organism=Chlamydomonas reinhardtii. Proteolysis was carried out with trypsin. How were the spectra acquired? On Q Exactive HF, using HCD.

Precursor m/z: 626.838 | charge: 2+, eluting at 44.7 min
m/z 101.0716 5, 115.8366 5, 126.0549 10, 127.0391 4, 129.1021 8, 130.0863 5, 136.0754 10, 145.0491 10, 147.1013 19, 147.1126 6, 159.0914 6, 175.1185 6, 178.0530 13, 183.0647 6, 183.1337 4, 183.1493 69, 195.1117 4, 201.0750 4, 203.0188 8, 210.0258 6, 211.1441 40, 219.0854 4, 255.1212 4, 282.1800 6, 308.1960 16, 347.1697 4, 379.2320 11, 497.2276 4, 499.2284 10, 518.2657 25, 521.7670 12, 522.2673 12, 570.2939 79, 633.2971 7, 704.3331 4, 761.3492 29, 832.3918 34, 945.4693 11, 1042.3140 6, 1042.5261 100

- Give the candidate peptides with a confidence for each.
  LPPLAGADAAGGSR
Match probability: 0.99

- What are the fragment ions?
  y1 175.1185
a2 183.1493
internal PP 195.1117
b2 211.1441
internal PLA 282.1800
b3 308.1960
internal PPLA 379.2320
y6 518.2657
y12(2+) 521.7670
y12(2+) 13C 522.2673
y13(2+) 570.2939
y7 633.2971
y8 704.3331
y9 761.3492
y10 832.3918
y11 945.4693
y12 1042.5261